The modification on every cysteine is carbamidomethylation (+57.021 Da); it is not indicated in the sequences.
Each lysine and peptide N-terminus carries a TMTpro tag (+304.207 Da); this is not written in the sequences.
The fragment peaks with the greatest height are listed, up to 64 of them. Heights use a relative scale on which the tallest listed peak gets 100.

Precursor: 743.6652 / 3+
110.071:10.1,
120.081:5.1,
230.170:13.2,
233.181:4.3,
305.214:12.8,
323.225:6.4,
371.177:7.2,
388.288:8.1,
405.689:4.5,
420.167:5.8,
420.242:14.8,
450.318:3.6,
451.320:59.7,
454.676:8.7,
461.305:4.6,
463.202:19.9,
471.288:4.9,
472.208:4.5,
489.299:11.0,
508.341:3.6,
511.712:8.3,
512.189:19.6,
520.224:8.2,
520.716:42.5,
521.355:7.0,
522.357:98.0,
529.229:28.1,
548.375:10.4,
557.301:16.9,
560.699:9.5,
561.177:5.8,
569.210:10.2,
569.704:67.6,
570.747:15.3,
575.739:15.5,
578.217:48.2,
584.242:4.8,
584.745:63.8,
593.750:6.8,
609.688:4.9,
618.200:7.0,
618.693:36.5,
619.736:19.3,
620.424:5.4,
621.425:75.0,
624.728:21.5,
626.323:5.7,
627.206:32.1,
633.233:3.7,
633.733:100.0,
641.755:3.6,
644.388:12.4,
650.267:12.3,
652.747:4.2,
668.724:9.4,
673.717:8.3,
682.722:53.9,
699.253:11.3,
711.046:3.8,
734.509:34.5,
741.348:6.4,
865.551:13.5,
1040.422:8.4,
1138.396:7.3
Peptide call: DHS[Phospho]DS[Phospho]DDQMLVAK - high, 99%
Modifications: phosphorylation on S3 and phosphorylation on S5
Chemical formula: C74[13C]14H145N19[15N]4O37P2S
Backbone bonds with an ion: 10 of 12
From protein: G patch domain-containing protein 2 (GPATCH2, Q9NW75)
Protein positions: 113-125
Precursor neutral mass: 2227.974 Da
Interpreted peaks: Imm-H at 110.071, cleaved tag at 305.214, b4-98(2+) at 371.177, b4(2+) at 420.167, b1 at 420.242, y1 at 451.320, b5-98(2+) at 454.676, b6-98(2+) at 512.189, y2 at 522.357, b2 at 557.301, b6(2+) at 561.177, b7-98(2+) at 569.704, b7-18(2+) at 609.688, b7(2+) at 618.693, y3 at 621.425, b3-98 at 626.323, b8-98(2+) at 633.733, b8-18(2+) at 673.717, b8(2+) at 682.722, b9-98(2+) at 699.253, y4 at 734.509, b4-98 at 741.348, y5 at 865.551, b7-98 at 1138.396

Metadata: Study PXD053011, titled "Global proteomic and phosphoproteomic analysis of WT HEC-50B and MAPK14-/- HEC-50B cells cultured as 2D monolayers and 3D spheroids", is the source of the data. The material is from Homo sapiens. Experimental condition: strain: HEC-50B; material: cells; time: 12 days culture; extract: phosphopeptides (Fe-NTA enrichment); mixed conditions: wild type and MAPK14 knockout, 2D monolayer and 3D spheroid; fraction: 4. Digestion protease: trypsin. Acquisition details: instrument Orbitrap Exploris 480, fragmentation HCD.